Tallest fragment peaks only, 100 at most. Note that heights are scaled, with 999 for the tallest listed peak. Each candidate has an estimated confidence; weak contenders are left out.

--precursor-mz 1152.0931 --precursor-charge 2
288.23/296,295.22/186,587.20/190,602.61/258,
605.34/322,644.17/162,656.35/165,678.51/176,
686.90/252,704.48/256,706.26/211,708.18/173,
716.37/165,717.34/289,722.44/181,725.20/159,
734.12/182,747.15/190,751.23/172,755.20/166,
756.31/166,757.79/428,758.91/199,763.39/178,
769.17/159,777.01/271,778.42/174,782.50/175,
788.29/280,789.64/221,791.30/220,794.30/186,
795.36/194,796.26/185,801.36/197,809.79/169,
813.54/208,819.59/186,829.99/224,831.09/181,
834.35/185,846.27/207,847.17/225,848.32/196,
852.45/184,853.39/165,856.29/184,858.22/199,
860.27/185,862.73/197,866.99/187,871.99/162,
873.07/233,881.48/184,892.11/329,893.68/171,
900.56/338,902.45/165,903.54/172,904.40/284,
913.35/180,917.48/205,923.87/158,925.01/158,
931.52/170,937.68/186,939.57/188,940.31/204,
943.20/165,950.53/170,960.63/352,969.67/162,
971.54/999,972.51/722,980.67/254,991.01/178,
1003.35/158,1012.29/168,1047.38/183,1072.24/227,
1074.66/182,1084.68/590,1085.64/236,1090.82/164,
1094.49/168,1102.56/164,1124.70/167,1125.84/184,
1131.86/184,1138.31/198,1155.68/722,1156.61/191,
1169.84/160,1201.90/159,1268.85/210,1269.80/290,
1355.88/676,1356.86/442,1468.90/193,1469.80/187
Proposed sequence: EVDGGM(+15.99)ETLSLALPAVVTTDLR
Chance of being right: 99%
Chemical formula: C98H167N25O36S
Mass error: -0.4 ppm
Explained intensity: 30%
Bonds covered: 10 of 21
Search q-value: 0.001
Observed mass: 2302.172 Da
Residues the ladder does not order: E1-D3, G4-T8, P14-V16, T18-D20, L21-R22
Fragment ions:
* 288.23 = y2
* 587.20 = b6-H2O
* 605.34 = y5
* 678.51 = y13++
* 704.48 = y6
* 706.26 = a7
* 716.37 = b7-H2O
* 971.54 = y9
* 972.51 = y9 M+1
* 980.67 = y19++
* 1084.68 = y10
* 1085.64 = y10 M+1
* 1155.68 = y11
* 1156.61 = y11 M+1
* 1268.85 = y12
* 1355.88 = y13
* 1356.86 = y13 M+1
* 1468.90 = y14
* 1469.80 = y14 M+1

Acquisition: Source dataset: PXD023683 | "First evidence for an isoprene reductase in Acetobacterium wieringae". Sample conditions: organism: enrichment culture (Acetobacterium wieringae and Comamonas sp.); material: cells; medium: H2/bicarbonate minimal medium; treatment: no isoprene; time: 10 days. Protein digestion was performed with trypsin. Instrument and fragmentation method: Orbitrap Fusion Lumos, HCD. Fragment m/z values are accurate only to about 0.5.